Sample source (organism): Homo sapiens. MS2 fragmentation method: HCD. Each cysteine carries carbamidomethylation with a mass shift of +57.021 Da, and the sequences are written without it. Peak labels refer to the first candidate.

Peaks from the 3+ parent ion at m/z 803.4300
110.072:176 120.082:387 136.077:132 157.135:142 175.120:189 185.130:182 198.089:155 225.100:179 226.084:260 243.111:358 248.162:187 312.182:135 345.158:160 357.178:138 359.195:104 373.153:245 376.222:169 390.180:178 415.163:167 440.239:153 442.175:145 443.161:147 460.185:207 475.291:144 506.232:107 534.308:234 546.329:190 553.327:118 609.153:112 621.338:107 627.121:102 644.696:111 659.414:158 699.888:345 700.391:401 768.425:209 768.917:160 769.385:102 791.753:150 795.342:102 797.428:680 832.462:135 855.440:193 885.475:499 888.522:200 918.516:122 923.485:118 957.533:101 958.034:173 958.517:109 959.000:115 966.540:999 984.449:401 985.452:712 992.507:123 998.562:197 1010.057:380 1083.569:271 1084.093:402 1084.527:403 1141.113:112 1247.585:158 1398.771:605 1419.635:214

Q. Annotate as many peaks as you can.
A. {"248.162": "y2 +TK", "376.222": "y3 +Q", "475.291": "y4 +V", "546.329": "y5 +A", "659.414": "y6 +L", "888.522": "y8 +TQ", "1398.771": "y13", "699.888": "y13(2+)", "768.425": "y14(2+) +H", "966.540": "y18(2+)", "1010.057": "y19(2+) +S", "243.111": "b2 +QN", "390.180": "b3 +F", "359.195": "y3-NH3", "998.562": "y9-H2O", "957.533": "y18-H2O(2+)", "958.034": "y18-NH3(2+)", "225.100": "b2-H2O", "226.084": "b2-NH3", "373.153": "b3-NH3", "460.185": "b4-NH3", "855.440": "b8-H2O", "992.507": "b9-H2O", "797.428": "prec-H2O(3+)", "157.135": "LA-CO internal", "185.130": "LA internal", "357.178": "DLQ internal", "534.308": "PTVVH internal", "110.072": "imm. H", "120.082": "imm. F", "700.391": "y13(2+) 13C"}

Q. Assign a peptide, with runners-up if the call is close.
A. QNFSPTVVHPGDLQTQLAVQTK
Certainty: 0.99
Also possible: none